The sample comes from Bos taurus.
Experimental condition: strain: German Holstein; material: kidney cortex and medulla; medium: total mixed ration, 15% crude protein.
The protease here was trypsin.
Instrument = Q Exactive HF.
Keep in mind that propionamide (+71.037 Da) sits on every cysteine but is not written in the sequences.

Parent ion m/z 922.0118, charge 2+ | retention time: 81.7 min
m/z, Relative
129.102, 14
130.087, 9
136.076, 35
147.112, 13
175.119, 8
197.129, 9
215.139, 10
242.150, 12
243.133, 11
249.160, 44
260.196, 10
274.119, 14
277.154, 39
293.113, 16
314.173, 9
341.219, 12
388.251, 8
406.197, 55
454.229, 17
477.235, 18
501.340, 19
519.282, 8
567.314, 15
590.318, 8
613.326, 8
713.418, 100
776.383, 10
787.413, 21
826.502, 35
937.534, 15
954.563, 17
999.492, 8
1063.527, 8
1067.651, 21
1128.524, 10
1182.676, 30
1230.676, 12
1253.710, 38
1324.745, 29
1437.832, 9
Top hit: LYELAADLQLPDLQLK
Match confidence: 99%
Other possibilities: n/a
Molecular formula: C85H139N19O26 | Monoisotopic mass: 1842.0139 Da | Explained intensity: 86% | Order not shown by the fragments: L1-Y2, P11-D12
Peak labels: 129.10 (y1-18), 130.09 (y1-17), 136.08 (imm(Y)), 147.11 (y1), 215.14 (internal EL-28), 242.15 (internal LQ), 243.13 (internal EL), 249.16 (a2), 260.20 (y2), 277.15 (b2), 293.11 (internal YE), 314.17 (internal ELA), 388.25 (y3), 406.20 (b3), 454.23 (internal QLPD), 477.24 (internal YELA), 501.34 (y4), 519.28 (b4), 567.31 (internal PDLQL), 590.32 (b5), 713.42 (y6), 776.38 (b7), 826.50 (y7), 937.53 (y8-17), 954.56 (y8), 1067.65 (y9), 1182.68 (y10), 1253.71 (y11), 1324.75 (y12), 1437.83 (y13)